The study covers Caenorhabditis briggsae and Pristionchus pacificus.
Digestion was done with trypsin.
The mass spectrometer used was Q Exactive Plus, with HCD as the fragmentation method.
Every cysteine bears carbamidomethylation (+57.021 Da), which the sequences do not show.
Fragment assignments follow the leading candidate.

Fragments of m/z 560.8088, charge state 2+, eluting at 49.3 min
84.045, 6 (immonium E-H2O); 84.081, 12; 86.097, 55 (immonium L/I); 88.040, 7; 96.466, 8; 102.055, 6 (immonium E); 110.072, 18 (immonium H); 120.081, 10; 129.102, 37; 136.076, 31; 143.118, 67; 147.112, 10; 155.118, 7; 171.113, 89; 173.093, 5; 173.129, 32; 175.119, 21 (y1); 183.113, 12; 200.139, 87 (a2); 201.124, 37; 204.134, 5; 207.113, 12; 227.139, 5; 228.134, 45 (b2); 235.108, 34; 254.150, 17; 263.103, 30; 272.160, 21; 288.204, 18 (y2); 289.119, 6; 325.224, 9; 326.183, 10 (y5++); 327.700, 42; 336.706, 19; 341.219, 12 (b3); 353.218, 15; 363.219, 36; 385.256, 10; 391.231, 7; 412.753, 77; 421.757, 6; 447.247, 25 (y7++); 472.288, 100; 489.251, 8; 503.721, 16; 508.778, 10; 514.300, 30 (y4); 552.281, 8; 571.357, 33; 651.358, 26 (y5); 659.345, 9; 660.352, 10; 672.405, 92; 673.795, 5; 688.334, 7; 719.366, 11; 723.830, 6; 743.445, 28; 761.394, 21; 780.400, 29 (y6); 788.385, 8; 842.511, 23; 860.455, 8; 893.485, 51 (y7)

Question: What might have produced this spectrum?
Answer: NILEHPEIR
Confidence in the match: very strong

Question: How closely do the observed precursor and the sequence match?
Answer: The m/z should be 560.8091 in theory, so the error is -0.5 ppm.

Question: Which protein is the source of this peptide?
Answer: Vit-6 (WBGene00278499, A0A2A6BXK3, Pristionchus pacificus), residues 624 to 632; the same sequence is also encoded elsewhere (other genes: 1).

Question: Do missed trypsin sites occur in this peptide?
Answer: Zero missed sites.